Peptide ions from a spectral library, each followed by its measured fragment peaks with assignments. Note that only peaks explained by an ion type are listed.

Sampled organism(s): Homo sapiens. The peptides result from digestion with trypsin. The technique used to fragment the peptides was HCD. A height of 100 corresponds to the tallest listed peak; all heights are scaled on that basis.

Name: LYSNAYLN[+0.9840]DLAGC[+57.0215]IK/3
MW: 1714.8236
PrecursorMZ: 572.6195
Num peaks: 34
129.103 19 y1-H2O
130.087 12 y1-NH3
133.044 19 immonium C(cam)
136.077 100 immonium Y
147.114 20 y1
157.135 5 internal LA-CO
185.129 5 internal LA
201.125 26 internal LN[+0.9840]-CO
202.084 11 internal SN
218.061 14 internal GC[+57.0215]
229.120 18 internal LN[+0.9840]
231.063 6 internal N[+0.9840]D
235.109 5 internal AY
249.162 28 a2
260.199 16 y2
273.121 19 internal SNA
277.158 13 b2
289.098 25 internal AGC[+57.0215]
344.148 17 internal LN[+0.9840]D
348.191 5 internal AYL
420.230 6 y3
436.186 13 internal YSNA
477.253 59 y4
507.210 5 internal YLN[+0.9840]D
531.257 11 b5-H2O
532.249 13 b5-NH3
548.289 90 y5
661.376 20 y6
695.309 10 b6-NH3
712.334 9 b6
776.400 11 y7
891.428 26 y8
1004.506 8 y9
1055.467 5 b9
Assignment confidence: 99%

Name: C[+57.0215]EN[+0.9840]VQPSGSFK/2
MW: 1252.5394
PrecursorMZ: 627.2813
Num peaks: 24
101.072 3 immonium Q
120.082 6 immonium F
129.103 7 y1-H2O
130.087 4 y1-NH3
147.114 7 y1
228.136 3 internal VQ
294.183 9 y2
329.148 6 internal PSGS
381.216 4 y3
387.099 16 b3-H2O
388.083 5 b3-NH3
405.110 47 b3
438.237 8 y4
486.168 6 b4-H2O
504.178 16 b4
525.270 9 y5
604.315 8 y6-H2O
615.212 3 b5-NH3
622.323 100 y6
732.372 15 y7-H2O
733.358 44 y7-NH3
750.382 10 y7
849.450 10 y8
946.467 3 y9-H2O
Assignment confidence: 99%

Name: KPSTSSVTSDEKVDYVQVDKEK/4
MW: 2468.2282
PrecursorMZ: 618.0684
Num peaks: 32
101.072 25 immonium Q
102.056 17 immonium E
129.103 100 y1-H2O
130.087 17 y1-NH3
136.076 34 immonium Y
147.113 30 y1
173.129 22 internal VT-CO
185.093 13 internal PS
189.088 19 internal ST
201.124 25 internal VT
244.130 7 internal DK
245.078 11 internal DE
309.677 14 y5++
404.252 14 y3
519.280 27 y4
570.288 19 b6-H2O
588.302 47 b6
613.564 12 parent-H2O++++
687.369 45 b7
728.394 12 y6-H2O
729.379 39 y6-NH3
731.359 36 b14++
731.862 41 b14++ M+1
740.389 12 y12++
746.408 52 y6
781.051 18 y21+++
797.904 7 y13++
804.385 14 b15-NH3++
812.890 41 b15++
841.420 42 y14++
891.941 22 y15++
1123.567 12 y9
Assignment confidence: 99%

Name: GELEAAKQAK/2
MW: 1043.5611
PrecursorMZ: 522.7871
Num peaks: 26
129.102 12 y1-H2O
130.086 3 y1-NH3
147.113 17 y1
159.076 16 a2
187.071 43 b2
215.138 6 internal EL-CO
218.149 6 y2
225.123 3 internal EL-H2O
243.134 15 internal EL
272.161 3 a3
300.155 30 b3
364.208 6 y7-H2O++
373.212 12 y7++
399.233 3 internal AAKQ
401.203 4 a4
429.197 7 b4
429.755 100 y8++
474.302 13 y4
485.268 5 y9-H2O++
513.783 17 parent-H2O++
514.271 6 parent-NH3++
545.340 23 y5
616.378 67 y6
745.418 58 y7
858.501 31 y8
898.465 19 b9
Assignment confidence: 99%

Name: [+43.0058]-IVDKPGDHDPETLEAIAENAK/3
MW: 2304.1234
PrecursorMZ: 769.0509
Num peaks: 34
102.055 8 immonium E
129.102 100 a1
147.113 5 y1
157.097 53 b1
215.138 7 internal TL
227.102 17 internal PE
244.129 16 internal DK
256.165 7 b2
332.193 15 y3
444.717 6 b8-NH3++
510.741 36 b9++
522.194 15 internal PGDHD
532.272 25 y5
643.336 47 y12++
645.355 19 y6
665.307 8 b12-H2O++
674.316 5 b12++
674.816 6 b12++ M+1
716.396 37 y7
763.042 14 parent-H2O+++
763.379 28 parent-NH3+++
795.377 9 b14++
830.893 17 b15++
845.441 33 y8
903.927 30 y17++
958.518 8 y9
967.966 9 y18++
968.467 18 y18++ M+1
1020.469 25 b9
1025.492 24 y19++
1059.565 9 y10
1075.022 8 y20++
1075.525 15 y20++ M+1
1285.660 27 y12
Assignment confidence: 99%